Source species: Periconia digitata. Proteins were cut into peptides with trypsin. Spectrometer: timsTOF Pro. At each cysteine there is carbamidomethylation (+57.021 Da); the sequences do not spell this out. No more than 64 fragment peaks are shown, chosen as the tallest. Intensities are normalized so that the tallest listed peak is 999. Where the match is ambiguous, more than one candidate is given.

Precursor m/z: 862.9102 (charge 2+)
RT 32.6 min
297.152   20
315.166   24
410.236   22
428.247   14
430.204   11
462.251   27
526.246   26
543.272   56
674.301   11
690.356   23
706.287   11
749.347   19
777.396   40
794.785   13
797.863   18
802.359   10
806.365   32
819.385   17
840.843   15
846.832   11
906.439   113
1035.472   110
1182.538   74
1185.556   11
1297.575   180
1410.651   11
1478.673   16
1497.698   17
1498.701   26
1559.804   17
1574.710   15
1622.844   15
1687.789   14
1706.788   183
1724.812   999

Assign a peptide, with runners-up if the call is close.
INSIDFEESDLDLSK (secure, 99%)

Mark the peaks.
297.152 b3-H2O
315.166 b3
410.236 b4-H2O
428.247 b4
462.251 y4
526.246 b5-NH3
543.272 b5
690.356 b6
749.347 y13(2+)
777.396 y7
797.863 y14-NH3(2+)
802.359 b7-NH3
806.365 y14(2+)
819.385 b7
906.439 y8
1035.472 b9
1182.538 y10
1297.575 y11
1410.651 y12
1497.698 y13
1498.701 y13 iso1
1724.812 precursor

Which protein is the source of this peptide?
Non-heme halogenase (PDIGIT_LOCUS13718, A0A9W4UPH7), residues 131 to 145.